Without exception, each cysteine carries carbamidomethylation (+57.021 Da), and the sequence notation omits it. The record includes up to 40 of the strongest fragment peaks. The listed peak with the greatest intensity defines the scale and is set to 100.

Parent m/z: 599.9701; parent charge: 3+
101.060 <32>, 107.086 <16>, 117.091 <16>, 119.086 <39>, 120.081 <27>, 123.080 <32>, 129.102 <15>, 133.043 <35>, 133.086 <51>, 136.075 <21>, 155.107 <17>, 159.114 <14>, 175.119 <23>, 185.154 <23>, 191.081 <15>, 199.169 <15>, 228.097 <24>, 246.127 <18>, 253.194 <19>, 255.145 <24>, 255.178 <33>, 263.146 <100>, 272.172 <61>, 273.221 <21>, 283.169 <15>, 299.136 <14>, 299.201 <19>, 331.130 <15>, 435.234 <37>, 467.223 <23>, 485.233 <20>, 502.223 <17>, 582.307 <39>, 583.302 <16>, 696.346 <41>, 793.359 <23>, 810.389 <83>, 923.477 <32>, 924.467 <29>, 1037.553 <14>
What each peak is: 175.12 is y(1) | 272.17 is y(2) | 435.23 is y(3) | 582.31 is y(4) | 696.35 is y(5) | 810.39 is y(6) | 923.48 is y(7) | 255.15 is y(2)-NH3 | 793.36 is y(6)-NH3 | 228.10 is b(3)-H2O | 299.14 is b(4)-H2O | 485.23 is b(6)-H2O | 120.08 is Imm-F | 133.04 is Imm-C(cam) | 136.08 is Imm-Y
Peptide matches:
#1 SGTASVVCLLNNFYPR (fairly high)
Chemical formula: C79H124N22O24S
Precursor mass error: +0.3 ppm
Bond coverage: 7 of 15
Measured neutral mass: 1796.888 Da

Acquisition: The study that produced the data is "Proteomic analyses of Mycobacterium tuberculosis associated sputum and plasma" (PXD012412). Species in the dataset: Mycobacterium tuberculosis and Homo sapiens. Recorded for this sample: material: blood plasma; extract: FASP tryptic digest. Protein cleavage by trypsin. Fragment spectra were generated by HCD and measured on Q Exactive.